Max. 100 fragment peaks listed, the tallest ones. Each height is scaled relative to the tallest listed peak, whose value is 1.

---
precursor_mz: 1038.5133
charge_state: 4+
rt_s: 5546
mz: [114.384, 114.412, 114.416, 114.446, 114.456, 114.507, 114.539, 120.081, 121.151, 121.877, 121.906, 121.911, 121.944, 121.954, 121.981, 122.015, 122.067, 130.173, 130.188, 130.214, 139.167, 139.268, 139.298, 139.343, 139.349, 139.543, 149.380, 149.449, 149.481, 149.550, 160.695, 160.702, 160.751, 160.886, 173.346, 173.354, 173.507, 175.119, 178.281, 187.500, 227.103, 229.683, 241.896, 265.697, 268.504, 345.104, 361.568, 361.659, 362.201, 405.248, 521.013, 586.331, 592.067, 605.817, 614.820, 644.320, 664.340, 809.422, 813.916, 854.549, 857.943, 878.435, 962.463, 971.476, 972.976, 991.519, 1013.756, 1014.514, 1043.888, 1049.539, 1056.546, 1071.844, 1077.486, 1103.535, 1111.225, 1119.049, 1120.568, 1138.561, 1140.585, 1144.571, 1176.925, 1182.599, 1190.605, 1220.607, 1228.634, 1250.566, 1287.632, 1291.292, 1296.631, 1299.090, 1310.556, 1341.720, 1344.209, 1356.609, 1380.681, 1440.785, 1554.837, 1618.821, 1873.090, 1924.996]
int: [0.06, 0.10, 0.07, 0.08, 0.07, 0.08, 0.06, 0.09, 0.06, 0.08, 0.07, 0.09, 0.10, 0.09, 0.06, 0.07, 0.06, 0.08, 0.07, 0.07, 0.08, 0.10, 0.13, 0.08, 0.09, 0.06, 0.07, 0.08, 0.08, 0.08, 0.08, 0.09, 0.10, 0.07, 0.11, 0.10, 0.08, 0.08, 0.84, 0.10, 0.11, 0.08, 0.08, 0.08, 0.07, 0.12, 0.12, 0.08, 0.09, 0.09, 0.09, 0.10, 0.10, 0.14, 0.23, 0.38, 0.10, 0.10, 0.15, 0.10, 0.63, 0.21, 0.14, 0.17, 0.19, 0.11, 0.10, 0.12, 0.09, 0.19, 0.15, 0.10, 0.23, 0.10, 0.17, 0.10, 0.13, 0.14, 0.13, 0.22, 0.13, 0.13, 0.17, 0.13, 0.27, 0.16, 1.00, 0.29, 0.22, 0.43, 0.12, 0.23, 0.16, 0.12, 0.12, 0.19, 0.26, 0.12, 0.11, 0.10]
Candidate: FDPLGHYLLTAIVNPSNQQGDDEPEIPIDGTELSHYR
Probability: 90%
Other candidates: none close
Chemical formula: C184H276N48O62
Mass error: +7.7 ppm
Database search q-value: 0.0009
From protein: Activating molecule in BECN1-regulated autophagy protein 1 (AMBRA1, Q9C0C7)
Protein's organism: Homo sapiens
Stretches of unproven order: F1-D2, P3-L9, T10-A11, S16-D22, P24-I26, P27-I28, G30-Y36
Fragment matches:
m/z 1287.632: y11
m/z 1299.090: y23^2+
m/z 644.320: y11^2+
m/z 1228.634: b11
m/z 1554.837: b14
m/z 1077.486: y9
m/z 614.820: b11^2+
m/z 1341.720: b12
m/z 878.435: y15^2+
m/z 972.976: y35^4+
m/z 1440.785: b13
m/z 1250.566: y22^2+
m/z 813.916: y14^2+
m/z 1056.546: b9
m/z 605.817: b11-18^2+
m/z 962.463: y8
m/z 120.081: F immonium
m/z 175.119: y1

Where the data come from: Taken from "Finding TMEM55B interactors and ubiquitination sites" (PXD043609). Organism of origin: Homo sapiens. The proteins were cleaved with trypsin. Mass spectrometer Orbitrap Fusion Lumos, fragmentation HCD.